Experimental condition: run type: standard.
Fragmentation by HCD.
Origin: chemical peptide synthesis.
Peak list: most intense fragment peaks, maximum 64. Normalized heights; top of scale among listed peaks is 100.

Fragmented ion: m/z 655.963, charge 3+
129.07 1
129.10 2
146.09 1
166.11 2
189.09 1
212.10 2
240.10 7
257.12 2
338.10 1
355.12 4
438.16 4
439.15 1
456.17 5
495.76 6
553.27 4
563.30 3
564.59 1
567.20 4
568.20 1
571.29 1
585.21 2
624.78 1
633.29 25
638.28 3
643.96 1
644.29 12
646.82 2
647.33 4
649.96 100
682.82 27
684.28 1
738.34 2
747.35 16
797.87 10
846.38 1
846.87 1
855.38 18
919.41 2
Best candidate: QQDTEVC[Carbamidomethyl]DSGC[Carbamidomethyl]LLERR
Reliability: 99%
Cleavages seen: 9 of 15; Precursor neutral mass: 1964.867 Da; Order not fixed by the main ion series: S9-E14
Fragment matches: 166.11 [y2^2]; 240.10 [b2-17]; 257.12 [b2]; 355.12 [b3-17]; 456.17 [b4-17]; 495.76 [y8^2]; 553.27 [y9^2]; 585.21 [b5-17]; 624.78 [y10-17^2]; 633.29 [y10^2]; 649.96 [precursor-18^3]; 682.82 [y11^2]; 684.28 [b6-17]; 738.34 [y12-18^2]; 747.35 [y12^2]; 797.87 [y13^2]; 846.38 [y14-18^2]; 846.87 [y14-17^2]; 855.38 [y14^2]; 919.41 [y15^2]